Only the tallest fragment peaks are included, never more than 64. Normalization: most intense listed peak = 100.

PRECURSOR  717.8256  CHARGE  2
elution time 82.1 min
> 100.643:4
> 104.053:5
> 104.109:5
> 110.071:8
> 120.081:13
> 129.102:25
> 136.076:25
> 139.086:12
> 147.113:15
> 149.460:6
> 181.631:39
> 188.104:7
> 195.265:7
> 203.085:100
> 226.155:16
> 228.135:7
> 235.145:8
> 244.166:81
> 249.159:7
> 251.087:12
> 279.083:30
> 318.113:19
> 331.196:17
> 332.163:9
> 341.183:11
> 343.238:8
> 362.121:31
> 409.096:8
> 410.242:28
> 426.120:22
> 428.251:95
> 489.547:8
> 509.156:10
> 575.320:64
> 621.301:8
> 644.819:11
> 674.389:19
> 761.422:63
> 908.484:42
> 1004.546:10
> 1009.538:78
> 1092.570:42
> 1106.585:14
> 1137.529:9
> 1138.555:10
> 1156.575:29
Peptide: M[Oxidation]MM[Oxidation]TFSVFPSPK (0.60); alternatively MM[Oxidation]M[Oxidation]TFSVFPSPK (0.40)
Too few site-determining ions to place the modification firmly.
Ions assigned, assuming the first: 147.11 = y1+ | 244.17 = y2+ | 331.20 = y3+ | 428.25 = y4+ | 575.32 = y5+ | 674.39 = y6+ | 761.42 = y7+ | 908.48 = y8+ | 1009.54 = y9+ | 1156.58 = y10+ | 279.08 = b2+ | 426.12 = b3+ | 129.10 = y1-H2O+ | 226.16 = y2-H2O+ | 410.24 = y4-H2O+ | 1092.57 = y10-CH4SO+ | 1138.56 = y10-H2O+ | 362.12 = b3-CH4SO+ | 509.16 = b4-H2O+ | 251.09 = a2+ | 332.16 = internal FPS | 104.05 = immonium M | 120.08 = immonium F

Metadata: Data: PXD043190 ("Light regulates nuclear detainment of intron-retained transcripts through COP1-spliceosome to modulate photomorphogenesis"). The sample is from Arabidopsis thaliana. The sample: genotype: DCS3 overexpression (HA tag); treatment: immunoprecipitation bait DCS3 (HA tag). The proteins underwent trypsin digestion. Instrument: Orbitrap Fusion (fragmentation by HCD).